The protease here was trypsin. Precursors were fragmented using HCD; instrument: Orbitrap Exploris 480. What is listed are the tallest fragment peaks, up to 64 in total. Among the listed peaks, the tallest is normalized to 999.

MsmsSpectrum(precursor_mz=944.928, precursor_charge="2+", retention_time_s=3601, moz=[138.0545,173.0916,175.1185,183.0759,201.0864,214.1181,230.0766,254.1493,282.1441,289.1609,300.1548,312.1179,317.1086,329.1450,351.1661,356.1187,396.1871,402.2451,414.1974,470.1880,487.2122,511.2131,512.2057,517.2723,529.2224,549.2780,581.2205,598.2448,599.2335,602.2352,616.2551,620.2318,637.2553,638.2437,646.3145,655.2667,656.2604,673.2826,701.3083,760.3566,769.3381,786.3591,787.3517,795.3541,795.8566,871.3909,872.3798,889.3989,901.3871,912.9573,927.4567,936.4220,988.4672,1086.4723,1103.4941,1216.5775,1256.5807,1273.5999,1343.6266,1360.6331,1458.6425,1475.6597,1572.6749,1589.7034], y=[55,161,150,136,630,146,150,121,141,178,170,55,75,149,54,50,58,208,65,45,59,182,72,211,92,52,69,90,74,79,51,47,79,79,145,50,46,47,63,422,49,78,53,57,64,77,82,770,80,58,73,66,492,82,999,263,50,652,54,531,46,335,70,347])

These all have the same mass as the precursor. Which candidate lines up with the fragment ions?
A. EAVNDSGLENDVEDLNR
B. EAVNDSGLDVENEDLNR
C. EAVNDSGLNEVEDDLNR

Choose B, EAVNDSGLDVENEDLNR. Ion types: b and y; matched: 19 for A, 23 for B and 18 for C.

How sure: 99%
What each peak is:
1103.4941  y9
889.3989  y7
1273.5999  y11
201.0864  b2
1360.6331  y12
988.4672  y8
760.3566  y6
1589.7034  y14
1475.6597  y13
1216.5775  y10
517.2723  y4
402.2451  y3
511.2131  b5-H2O
289.1609  y2
300.1548  b3
173.0916  a2
230.0766  int ND
175.1185  y1
329.1450  int VND
214.1181  int VN
646.3145  y5
282.1441  b3-H2O
183.0759  b2-H2O
529.2224  b5
598.2448  b6-H2O
1086.4723  y9-NH3
872.3798  y7-NH3
901.3871  b9
786.3591  b8
871.3909  y7-H2O
317.1086  int NDS
599.2335  b6-NH3
1572.6749  y14-NH3
936.4220  precursor-NH3++
414.1974  b4
795.8566  y14++ isotope
396.1871  b4-H2O
795.3541  y14++
616.2551  b6
1256.5807  y11-NH3
655.2667  b7-H2O
769.3381  b8-NH3
673.2826  b7
1458.6425  y13-NH3